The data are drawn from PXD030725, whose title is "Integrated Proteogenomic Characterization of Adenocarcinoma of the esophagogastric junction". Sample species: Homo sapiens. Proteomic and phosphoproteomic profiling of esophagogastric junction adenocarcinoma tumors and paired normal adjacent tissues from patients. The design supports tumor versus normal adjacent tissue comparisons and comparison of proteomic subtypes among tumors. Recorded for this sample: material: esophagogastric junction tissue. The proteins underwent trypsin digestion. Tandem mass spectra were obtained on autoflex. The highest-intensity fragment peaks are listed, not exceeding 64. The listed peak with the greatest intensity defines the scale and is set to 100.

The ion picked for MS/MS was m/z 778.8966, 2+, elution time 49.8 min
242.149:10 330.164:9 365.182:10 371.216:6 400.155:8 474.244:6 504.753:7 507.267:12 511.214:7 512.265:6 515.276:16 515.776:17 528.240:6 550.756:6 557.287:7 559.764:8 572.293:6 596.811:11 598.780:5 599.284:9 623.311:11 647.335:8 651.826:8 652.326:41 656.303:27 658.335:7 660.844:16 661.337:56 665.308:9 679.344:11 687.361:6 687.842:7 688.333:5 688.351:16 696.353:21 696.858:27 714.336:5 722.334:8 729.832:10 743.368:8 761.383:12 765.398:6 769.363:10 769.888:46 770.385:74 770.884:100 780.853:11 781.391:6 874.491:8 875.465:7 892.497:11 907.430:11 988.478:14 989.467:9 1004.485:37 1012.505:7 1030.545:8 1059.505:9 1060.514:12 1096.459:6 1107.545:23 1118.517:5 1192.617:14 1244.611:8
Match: QALHSLELHYQAF, high
Elemental formula: C72H105N19O20 | Monoisotopic mass: 1555.7783 Da | Explained intensity: 58% | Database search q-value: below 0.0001
Peaks accounted for: int SLE 330.164, y3 365.182, y4-NH3 511.214, b9++ 515.276, b9++ 13C 515.776, y4 528.240, b10++ 596.811, b11-H2O++ 651.826, b11-NH3++ 652.326, b11++ 660.844, y5 665.308, y11++ 679.344, b12-H2O++ 687.361, b12-NH3++ 687.842, b12++ 696.353, b12++ 13C 696.858, b7-H2O 761.383, p-H2O++ 769.888, p-NH3++ 770.385, p-NH3++ 13C 770.884, b8-H2O 874.491, b8-NH3 875.465, b8 892.497, y7 907.430, b9-NH3 1012.505, y9 1107.545, b10 1192.617, y10 1244.611